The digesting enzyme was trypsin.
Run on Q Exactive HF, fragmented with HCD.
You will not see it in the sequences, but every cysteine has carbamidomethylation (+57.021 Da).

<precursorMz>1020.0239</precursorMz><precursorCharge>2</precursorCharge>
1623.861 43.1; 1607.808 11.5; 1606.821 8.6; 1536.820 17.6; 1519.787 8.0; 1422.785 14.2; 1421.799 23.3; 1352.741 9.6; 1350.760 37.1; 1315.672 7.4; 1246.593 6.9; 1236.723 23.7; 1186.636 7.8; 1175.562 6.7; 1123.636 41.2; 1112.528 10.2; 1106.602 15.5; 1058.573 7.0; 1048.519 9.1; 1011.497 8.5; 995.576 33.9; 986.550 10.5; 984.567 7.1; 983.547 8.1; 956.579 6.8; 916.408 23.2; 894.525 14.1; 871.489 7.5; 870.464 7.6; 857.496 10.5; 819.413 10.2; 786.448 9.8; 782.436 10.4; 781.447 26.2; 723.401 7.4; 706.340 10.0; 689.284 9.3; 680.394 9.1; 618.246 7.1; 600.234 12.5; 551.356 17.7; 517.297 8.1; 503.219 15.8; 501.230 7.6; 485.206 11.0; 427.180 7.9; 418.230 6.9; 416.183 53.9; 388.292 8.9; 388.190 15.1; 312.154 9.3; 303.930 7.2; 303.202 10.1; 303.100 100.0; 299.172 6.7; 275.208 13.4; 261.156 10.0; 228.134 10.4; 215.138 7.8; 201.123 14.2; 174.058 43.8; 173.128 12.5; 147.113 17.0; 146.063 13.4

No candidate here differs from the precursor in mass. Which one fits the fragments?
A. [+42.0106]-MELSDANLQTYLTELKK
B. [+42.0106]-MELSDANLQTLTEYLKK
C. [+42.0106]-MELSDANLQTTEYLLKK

Candidate B: [+42.0106]-MELSDANLQTLTEYLKK.

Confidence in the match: 0.99
Peaks accounted for: a1+ = 146.063, y1+ = 147.113, int LS-CO = 173.128, b1+ = 174.058, int LS = 201.123, int TL = 215.138, int NL = 228.134, y2+ = 275.208, int ANL = 299.172, b2+ = 303.100, a3+ = 388.190, y3+ = 388.292, b3+ = 416.183, b4-H2O+ = 485.206, b4+ = 503.219, y4+ = 551.356, b5-H2O+ = 600.234, b5+ = 618.246, y5+ = 680.394, b6+ = 689.284, y6+ = 781.447, y7+ = 894.525, b8+ = 916.408, y8+ = 995.576, prec-NH3++ = 1011.497, y9-NH3+ = 1106.602, y9+ = 1123.636, y10+ = 1236.723, y11+ = 1350.760, y12+ = 1421.799, y13-NH3+ = 1519.787, y13+ = 1536.820, y14-NH3+ = 1606.821, y14+ = 1623.861